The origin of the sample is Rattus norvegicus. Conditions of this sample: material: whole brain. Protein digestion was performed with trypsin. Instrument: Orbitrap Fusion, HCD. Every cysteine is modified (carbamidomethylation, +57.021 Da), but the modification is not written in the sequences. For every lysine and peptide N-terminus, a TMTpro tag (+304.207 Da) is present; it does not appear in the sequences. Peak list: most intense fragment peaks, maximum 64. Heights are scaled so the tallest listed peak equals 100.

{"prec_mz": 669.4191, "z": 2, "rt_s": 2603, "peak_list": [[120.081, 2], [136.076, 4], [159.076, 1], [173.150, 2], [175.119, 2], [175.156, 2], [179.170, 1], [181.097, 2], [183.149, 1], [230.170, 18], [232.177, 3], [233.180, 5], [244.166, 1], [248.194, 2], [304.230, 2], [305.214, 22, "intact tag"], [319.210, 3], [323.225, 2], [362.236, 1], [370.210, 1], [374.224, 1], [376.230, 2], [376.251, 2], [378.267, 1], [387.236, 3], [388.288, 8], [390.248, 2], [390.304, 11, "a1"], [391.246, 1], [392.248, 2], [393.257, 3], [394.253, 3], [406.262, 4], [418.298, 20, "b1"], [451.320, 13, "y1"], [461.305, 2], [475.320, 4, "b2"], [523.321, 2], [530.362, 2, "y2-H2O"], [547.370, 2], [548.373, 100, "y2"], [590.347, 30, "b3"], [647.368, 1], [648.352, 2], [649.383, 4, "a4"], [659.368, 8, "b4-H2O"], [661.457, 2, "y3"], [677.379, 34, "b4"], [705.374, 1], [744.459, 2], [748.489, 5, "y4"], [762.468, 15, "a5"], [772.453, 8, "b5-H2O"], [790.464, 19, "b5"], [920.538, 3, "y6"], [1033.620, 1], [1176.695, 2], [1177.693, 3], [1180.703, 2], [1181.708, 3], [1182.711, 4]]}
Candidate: LGDSIPK (almost certain, 99%)
Calculated monoisotopic mass: 1336.8211 Da
Measured neutral mass: 1336.824 Da